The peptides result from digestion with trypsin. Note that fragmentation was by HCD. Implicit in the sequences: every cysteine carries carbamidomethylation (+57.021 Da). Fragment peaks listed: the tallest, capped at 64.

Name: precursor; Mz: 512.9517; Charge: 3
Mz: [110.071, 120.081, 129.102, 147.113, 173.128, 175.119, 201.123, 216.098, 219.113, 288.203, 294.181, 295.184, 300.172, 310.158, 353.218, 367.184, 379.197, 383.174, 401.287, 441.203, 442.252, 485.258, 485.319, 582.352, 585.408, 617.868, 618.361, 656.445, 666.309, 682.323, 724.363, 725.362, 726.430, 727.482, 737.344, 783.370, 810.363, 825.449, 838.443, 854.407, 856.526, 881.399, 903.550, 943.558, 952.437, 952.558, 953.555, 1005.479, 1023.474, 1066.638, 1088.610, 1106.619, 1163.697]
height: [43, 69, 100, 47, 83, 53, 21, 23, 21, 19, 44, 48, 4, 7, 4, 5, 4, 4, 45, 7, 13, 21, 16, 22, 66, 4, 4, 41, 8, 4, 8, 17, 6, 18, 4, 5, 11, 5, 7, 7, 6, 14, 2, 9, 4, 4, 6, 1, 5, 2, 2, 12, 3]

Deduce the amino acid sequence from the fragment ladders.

With a charge of 3+, the precursor at m/z 512.9517 amounts to 1535.833 Da as a neutral molecule.

y fragments, read from the C-terminus, starting with one water and one proton (19.018):
y1 175.119: +156.101 = R
y2 288.203: +113.084 = L/I
y3 401.287: +113.084 = L/I
y5 585.408: +184.121 = a gap that could be A + L/I
y6 656.445: +71.037 = A
y7 727.482: +71.037 = A
y8 856.526: +129.044 = E
y9 943.558: +87.032 = S
y10 1106.619: +163.061 = Y
The gap from the last y ion to the whole peptide (MH+) is 430.22, which corresponds to a stretch that the mass alone does not identify

The b-ion series, read from the N-terminus, with a start of 1.007 (one proton):
b2 216.098: +215.091 = a gap that could be N + T, or Q + S
b(n) 810.363: +594.265 = a stretch that the mass alone does not identify
b(n) 881.399: +71.036 = A
b(n) 952.437: +71.038 = A
b(n) 1023.474: +71.037 = A

b 216.098 plus y 1106.619 differs from the neutral mass plus two protons by 215.13 = a gap that could be K + S
b 1023.474 plus y 401.287 differs from the neutral mass plus two protons by 113.09 = L/I

So far the sequence reads [gap 215.091][gap 215.13]YSEAAALLLR, with masses in place of the unread parts. Each L may be isoleucine.

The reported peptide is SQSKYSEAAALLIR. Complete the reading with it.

SQ weighs 215.091, for the gap of 215.091.
SK weighs 215.127, for the gap of 215.13.
Whole peptide: calculated 1535.831 Da, measured 1535.833.

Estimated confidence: 99%
Annotation:
* 585.408 = y5
* 175.119 = y1
* 401.287 = y3
* 656.445 = y6
* 216.098 = b2
* 288.203 = y2
* 727.482 = y7
* 881.399 = b8
* 1106.619 = y10
* 810.363 = b7
* 943.558 = y9
* 441.203 = b8^2
* 856.526 = y8
* 1023.474 = b10
* 952.437 = b9
* 379.197 = int SKY
* 1088.610 = y10-H2O